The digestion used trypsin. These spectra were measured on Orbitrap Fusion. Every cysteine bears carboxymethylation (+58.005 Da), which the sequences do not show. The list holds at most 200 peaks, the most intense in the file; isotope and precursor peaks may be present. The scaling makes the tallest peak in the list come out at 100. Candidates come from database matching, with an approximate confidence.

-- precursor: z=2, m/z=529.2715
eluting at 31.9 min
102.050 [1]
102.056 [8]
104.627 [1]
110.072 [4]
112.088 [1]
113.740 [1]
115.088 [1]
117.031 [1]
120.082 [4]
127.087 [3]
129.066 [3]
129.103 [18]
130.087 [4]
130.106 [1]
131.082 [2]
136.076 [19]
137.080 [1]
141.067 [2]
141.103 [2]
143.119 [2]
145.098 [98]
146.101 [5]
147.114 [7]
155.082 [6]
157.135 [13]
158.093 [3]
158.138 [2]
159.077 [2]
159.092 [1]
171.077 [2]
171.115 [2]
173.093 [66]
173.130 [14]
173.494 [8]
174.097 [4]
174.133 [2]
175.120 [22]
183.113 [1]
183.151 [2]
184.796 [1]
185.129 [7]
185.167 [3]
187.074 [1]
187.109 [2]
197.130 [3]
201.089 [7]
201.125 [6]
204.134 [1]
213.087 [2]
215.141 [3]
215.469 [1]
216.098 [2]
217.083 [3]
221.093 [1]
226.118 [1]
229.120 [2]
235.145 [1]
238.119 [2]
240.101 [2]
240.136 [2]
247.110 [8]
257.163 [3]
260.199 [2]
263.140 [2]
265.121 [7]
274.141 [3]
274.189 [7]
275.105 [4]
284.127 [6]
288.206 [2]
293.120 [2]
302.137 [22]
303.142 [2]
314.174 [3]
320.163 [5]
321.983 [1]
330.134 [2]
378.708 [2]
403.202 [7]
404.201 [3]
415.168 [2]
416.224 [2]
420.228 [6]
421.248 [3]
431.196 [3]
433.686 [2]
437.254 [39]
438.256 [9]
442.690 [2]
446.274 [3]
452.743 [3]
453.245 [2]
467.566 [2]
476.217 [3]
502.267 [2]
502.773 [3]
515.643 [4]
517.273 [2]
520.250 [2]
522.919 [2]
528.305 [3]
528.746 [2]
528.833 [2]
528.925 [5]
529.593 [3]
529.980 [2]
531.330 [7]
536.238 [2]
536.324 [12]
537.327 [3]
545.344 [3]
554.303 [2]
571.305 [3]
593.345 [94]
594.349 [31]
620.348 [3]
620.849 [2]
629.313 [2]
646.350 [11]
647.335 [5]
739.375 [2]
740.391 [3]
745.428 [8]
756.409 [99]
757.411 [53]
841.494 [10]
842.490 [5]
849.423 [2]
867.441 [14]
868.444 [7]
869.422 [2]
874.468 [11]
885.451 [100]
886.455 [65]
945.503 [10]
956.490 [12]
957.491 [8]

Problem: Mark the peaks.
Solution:
885.45	y7
756.41	y6
145.10	a2
593.35	y5
173.09	b2
886.46	y7 iso1
757.41	y6 iso1
437.25	y3
594.35	y5 iso1
175.12	y1
302.14	b3
136.08	Y immonium
867.44	y7-H2O
536.32	y4
956.49	y8
438.26	y3 iso1
957.49	y8 iso1
102.06	E immonium
201.09	int. AE
868.44	y7-H2O iso1
274.19	y2
284.13	b3-H2O
155.08	b2-H2O
420.23	y3-NH3
146.10	a2 iso1
320.16	int. YGV
174.10	b2 iso1
158.09	y1-NH3
537.33	y4 iso1
274.14	a3
257.16	y2-NH3
303.14	b3 iso1
378.71	y6^2
263.14	int. VY
137.08	Y immonium iso1
112.09	R-NH3 immonium
235.15	int. VY-CO
221.09	int. YG

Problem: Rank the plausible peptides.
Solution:
  TAEYGVYVR (prob. 99%)
Probably co-isolated: IAEVDASVVR (2+), giving b2 185.13, b3 314.17, y5 531.33, y7 745.43, y8 874.47, y9 945.50